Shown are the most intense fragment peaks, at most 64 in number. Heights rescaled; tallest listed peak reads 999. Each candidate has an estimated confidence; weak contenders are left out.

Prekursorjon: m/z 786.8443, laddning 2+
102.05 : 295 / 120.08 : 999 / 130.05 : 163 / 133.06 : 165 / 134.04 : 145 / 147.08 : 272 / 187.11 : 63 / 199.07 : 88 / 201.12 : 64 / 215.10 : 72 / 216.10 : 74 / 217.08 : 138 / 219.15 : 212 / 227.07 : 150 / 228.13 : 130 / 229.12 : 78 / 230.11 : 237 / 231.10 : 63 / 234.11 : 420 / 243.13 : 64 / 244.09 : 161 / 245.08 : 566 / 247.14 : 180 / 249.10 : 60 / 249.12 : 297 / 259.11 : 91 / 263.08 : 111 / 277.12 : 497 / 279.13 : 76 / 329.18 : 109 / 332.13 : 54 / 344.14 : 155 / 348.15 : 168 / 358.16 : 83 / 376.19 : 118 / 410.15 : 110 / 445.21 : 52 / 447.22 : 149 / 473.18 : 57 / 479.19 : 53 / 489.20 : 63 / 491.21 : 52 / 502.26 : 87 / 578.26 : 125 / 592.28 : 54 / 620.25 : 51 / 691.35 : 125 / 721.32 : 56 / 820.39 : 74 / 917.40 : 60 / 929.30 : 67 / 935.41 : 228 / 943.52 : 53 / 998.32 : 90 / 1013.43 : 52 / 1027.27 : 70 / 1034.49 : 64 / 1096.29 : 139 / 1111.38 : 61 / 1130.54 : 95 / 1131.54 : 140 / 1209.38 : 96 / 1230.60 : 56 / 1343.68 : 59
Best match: VFEAMLEDVEFEN[Deamidated]
Confidence in the match: 0.95
Mods: deamidation on N13
Monoisotopic mass: 1571.6701 Da
Bond coverage: 11 of 12
Protein match: DUF1292 domain-containing protein (GXM18_20590, A0ABX6JC28)
Organism: Blautia producta
Fragment matches: {"102.05": "immonium E", "120.08": "immonium F", "134.04": "y1", "219.15": "a2", "245.08": "y2-H2O", "247.14": "b2", "263.08": "y2", "332.13": "int(EAM)", "344.14": "int(EDV)", "348.15": "int(FEA)", "358.16": "int(LED)", "376.19": "b3", "410.15": "y3", "445.21": "int(EAML)", "447.22": "b4", "473.18": "int(EDVE)", "479.19": "int(FEAM)", "489.20": "int(MLED)", "578.26": "b5", "620.25": "y5-H2O", "691.35": "b6", "820.39": "b7", "917.40": "b8-H2O", "935.41": "b8", "1034.49": "b9"}

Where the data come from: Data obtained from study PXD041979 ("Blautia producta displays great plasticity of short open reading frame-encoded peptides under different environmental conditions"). The sample is from Blautia producta ATCC 27340 = DSM 2950. The protease used was trypsin. Method used for fragmentation: HCD.